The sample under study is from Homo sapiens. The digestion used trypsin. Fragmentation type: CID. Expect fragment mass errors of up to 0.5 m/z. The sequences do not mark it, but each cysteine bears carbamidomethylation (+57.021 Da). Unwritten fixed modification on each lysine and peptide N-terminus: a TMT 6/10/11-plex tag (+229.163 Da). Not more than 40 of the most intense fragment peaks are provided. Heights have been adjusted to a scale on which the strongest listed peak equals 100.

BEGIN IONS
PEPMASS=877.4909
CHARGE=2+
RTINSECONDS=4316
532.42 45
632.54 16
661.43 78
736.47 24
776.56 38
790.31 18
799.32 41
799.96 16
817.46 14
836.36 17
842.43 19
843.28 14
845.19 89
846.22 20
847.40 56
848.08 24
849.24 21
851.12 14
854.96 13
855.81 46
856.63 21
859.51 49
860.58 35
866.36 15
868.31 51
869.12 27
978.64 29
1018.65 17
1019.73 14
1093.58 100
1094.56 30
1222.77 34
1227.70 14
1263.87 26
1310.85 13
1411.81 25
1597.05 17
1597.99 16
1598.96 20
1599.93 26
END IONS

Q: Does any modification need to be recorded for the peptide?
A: No modification to report.

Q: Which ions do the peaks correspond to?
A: 532.42 y2, 661.43 y3, 736.47 b4, 776.56 y4, 868.31 parent-H2O++, 978.64 b6, 1018.65 y6, 1019.73 y6 M+1, 1093.58 b7, 1094.56 b7 M+1, 1222.77 b8, 1310.85 y8, 1411.81 y9

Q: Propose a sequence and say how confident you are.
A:
* LTYEIEDEKR [99%]

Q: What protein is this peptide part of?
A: Desmoplakin (DSP, P15924), residues 1114 to 1123.

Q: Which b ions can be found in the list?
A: b4, b6, b7 and b8.

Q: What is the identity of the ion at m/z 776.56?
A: That's y4 at m/z 776.56, in other words the last 4 residues (DEKR), charge 1+.